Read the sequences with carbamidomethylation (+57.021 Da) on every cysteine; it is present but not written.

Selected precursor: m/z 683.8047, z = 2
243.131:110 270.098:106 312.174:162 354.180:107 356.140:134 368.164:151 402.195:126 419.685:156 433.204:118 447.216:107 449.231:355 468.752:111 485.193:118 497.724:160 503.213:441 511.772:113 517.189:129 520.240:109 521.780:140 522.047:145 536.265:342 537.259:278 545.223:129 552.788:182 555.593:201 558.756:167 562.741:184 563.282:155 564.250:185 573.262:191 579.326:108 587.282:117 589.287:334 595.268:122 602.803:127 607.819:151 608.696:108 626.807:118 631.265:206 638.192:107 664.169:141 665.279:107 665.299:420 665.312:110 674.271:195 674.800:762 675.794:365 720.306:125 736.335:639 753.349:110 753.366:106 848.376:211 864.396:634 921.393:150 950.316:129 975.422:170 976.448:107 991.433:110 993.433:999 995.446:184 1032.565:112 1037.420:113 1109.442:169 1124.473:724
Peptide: ELMEQAESHHR (confident)
Modifications: none
Chemical formula: C55H87N19O20S
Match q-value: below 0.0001
Observed mass: 1365.595 Da
Peptide ends: one end was not made by the enzyme
Ions assigned:
243.131 110 b(2)
270.098 106 ?
312.174 162 y(2)
354.180 107 ?
356.140 134 ?
368.164 151 ?
402.195 126 ?
419.685 156 ?
433.204 118 ?
447.216 107 ?
449.231 355 y(3)
468.752 111 ?
485.193 118 b(4)-H2O
497.724 160 ?
503.213 441 b(4)
511.772 113 ?
517.189 129 ?
520.240 109 ?
521.780 140 ?
522.047 145 ?
536.265 342 y(4)
537.259 278 ?
545.223 129 ?
552.788 182 ?
555.593 201 ?
558.756 167 ?
562.741 184 y(9)(2+)
563.282 155 ?
564.250 185 ?
573.262 191 ?
579.326 108 ?
587.282 117 ?
589.287 334 ?
595.268 122 ?
602.803 127 ?
607.819 151 ?
608.696 108 ?
626.807 118 ?
631.265 206 b(5)
638.192 107 ?
664.169 141 ?
665.279 107 ?
665.299 420 ?
665.312 110 y(5)
674.271 195 ?
674.800 762 parent-H2O(2+)
675.794 365 ?
720.306 125 ?
736.335 639 y(6)
753.349 110 ?
753.366 106 ?
848.376 211 ?
864.396 634 y(7)
921.393 150 ?
950.316 129 ?
975.422 170 y(8)-H2O
976.448 107 ?
991.433 110 ?
993.433 999 y(8)
995.446 184 ?
1032.565 112 ?
1037.420 113 b(9)-H2O
1109.442 169 ?
1124.473 724 y(9)

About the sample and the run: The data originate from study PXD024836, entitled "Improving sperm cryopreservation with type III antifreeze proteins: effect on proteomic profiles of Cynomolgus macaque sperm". Sample details: organism: Macaca fascicularis; material: sperm. Proteins were subjected to digestion with trypsin. Data acquired on timsTOF Pro.